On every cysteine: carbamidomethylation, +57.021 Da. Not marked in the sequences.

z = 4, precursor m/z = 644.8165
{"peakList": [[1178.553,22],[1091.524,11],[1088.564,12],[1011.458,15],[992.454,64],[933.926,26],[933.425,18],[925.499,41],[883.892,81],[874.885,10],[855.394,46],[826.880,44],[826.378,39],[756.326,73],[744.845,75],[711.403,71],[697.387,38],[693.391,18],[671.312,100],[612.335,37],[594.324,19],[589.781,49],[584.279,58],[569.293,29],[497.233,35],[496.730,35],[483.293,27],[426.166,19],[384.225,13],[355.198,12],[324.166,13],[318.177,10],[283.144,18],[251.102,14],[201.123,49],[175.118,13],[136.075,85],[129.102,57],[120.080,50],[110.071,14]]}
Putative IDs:
  DIKPGTVVDYFYSVHVGDHEE[+14.0157]R [medium, 75%]
  DIKPGTVVDYFYSVHVGDHE[+14.0157]ER [very low, 15%]
Too few site-determining ions to place the modification firmly.
Observed mass: 2575.237 Da
Peak labels (top candidate): 110.071 = imm(H); 120.080 = imm(F); 136.075 = imm(Y); 175.118 = y1; 201.123 = a2; 251.102 = internal-YS; 318.177 = y2; 324.166 = internal-SVH; 355.198 = internal-PGTV; 384.225 = internal-KPGT; 426.166 = internal-DYF; 496.730 = y8(2+); 497.233 = y8(2+) isotope; 569.293 = internal-PGTVVD; 584.279 = y4; 589.781 = y10(2+); 594.324 = b6-H2O; 612.335 = b6; 671.312 = y11(2+); 693.391 = b7-H2O; 711.403 = b7; 744.845 = y12(2+); 756.326 = y6; 826.378 = y13(2+); 826.880 = y13(2+) isotope; 855.394 = y7; 874.885 = y14-H2O(2+); 883.892 = y14(2+); 925.499 = b9; 933.425 = y15(2+); 933.926 = y15(2+) isotope; 992.454 = y8; 1088.564 = b10; 1091.524 = y9; 1178.553 = y10

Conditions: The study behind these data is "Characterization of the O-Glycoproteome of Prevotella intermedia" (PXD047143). Biological source: Prevotella intermedia ATCC 25611 = DSM 20706. Recorded for this sample: strain: ATCC 25611. Enzyme: trypsin. Run on Orbitrap Fusion Lumos.